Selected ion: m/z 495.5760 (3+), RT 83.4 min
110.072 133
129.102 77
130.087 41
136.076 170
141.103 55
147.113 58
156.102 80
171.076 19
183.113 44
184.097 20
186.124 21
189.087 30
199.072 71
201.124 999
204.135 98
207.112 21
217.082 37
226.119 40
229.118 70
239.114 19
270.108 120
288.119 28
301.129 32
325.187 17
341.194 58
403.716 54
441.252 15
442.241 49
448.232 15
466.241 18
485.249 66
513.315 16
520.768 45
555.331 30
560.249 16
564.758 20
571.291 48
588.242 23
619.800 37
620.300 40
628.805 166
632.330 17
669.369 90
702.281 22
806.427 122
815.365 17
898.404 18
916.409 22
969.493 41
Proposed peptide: DIDTAYHNLTHGK, probability 99%
Modified residues: none
Elemental formula: C64H97N19O22
Calculated monoisotopic mass: 1483.7056 Da
Precursor mass error: +0.4 ppm
Matched intensity: 85%
Bonds covered: 11 of 12
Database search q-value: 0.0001
Measured neutral mass: 1483.706 Da
Residues whose order the peaks leave open: D1-I2
Peak assignments: 201.12 [a2] | 136.08 [Y immonium] | 628.81 [y11(2+)] | 110.07 [H immonium] | 806.43 [y7] | 270.11 [int(DTA-H2O)] | 204.14 [y2] | 669.37 [y6] | 129.10 [y1-H2O] | 199.07 [int(DT-H2O)] | 229.12 [b2] | 485.25 [y8(2+)] | 147.11 [y1] | 341.19 [y3] | 403.72 [y7(2+)] | 442.24 [y4] | 571.29 [y10(2+)] | 520.77 [y9(2+)] | 969.49 [y8] | 130.09 [y1-NH3] | 620.30 [y11-H2O(2+)+i] | 619.80 [y11-H2O(2+)] | 217.08 [int(DT)] | 301.13 [int(YH)] | 555.33 [y5] | 189.09 [int(DT-CO)] | 288.12 [int(DTA)] | 186.12 [y2-H2O] | 239.11 [int(TH)] | 466.24 [int(HNLT)]

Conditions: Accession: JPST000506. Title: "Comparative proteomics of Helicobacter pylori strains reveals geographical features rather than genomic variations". Conditions of this sample: organism: Helicobacter pylori. Proteolysis: trypsin.